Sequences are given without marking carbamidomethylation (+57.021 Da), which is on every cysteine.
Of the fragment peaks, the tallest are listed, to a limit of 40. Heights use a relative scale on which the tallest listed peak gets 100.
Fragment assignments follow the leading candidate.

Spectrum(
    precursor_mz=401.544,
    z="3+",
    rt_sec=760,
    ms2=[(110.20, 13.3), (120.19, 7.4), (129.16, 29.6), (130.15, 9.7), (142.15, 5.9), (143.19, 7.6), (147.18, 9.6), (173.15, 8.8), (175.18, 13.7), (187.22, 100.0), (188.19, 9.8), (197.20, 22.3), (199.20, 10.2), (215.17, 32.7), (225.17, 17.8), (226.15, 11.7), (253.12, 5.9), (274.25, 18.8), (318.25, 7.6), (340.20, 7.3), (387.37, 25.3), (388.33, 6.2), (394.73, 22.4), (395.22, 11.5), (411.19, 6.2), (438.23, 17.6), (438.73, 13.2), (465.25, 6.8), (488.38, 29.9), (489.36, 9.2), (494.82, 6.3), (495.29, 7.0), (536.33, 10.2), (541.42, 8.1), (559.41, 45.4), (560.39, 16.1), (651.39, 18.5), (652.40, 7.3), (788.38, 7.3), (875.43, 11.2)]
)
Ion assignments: 147.18 is y1+ | 318.25 is y3+ | 465.25 is y4+ | 536.33 is y5+ | 651.39 is y6+ | 788.38 is y7+ | 394.73 is y7++ | 875.43 is y8+ | 438.23 is y8++ | 494.82 is y9++ | 215.17 is b2+ | 129.16 is y1-H2O+ | 197.20 is b2-H2O+ | 187.22 is a2+ | 110.20 is Imm-H | 120.19 is Imm-F | 652.40 is y6+ isotope
Ranking: {"TLISHDAFGNK": "99%"}
Molecular formula: C53H83N15O17
Bond coverage: 8 of 10
Species: Nitrosopumilus maritimus
Observed mass: 1201.610 Da
Order not shown by the fragments: T1-L2, G9-N10

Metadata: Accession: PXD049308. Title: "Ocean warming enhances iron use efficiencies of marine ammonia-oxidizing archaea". Derived from Nitrosopumilus maritimus SCM1. The study asks how growth temperature and iron availability interact to shape iron requirements and iron use efficiency in the marine ammonia-oxidizing archaeon Nitrosopumilus maritimus SCM1. Cultures were grown at 23, 27 and 32 °C under low-iron (250 nM) and high-iron (1.25 µM) conditions, and whole-cell proteomes were compared. Sample details: strain: SCM1; material: whole cells; medium: trace metal clean medium with 1 mM ammonia. The peptides come from proteins digested with trypsin. Spectrometer: Orbitrap Fusion. Fragments were measured at unit resolution, so match them within 0.5 m/z.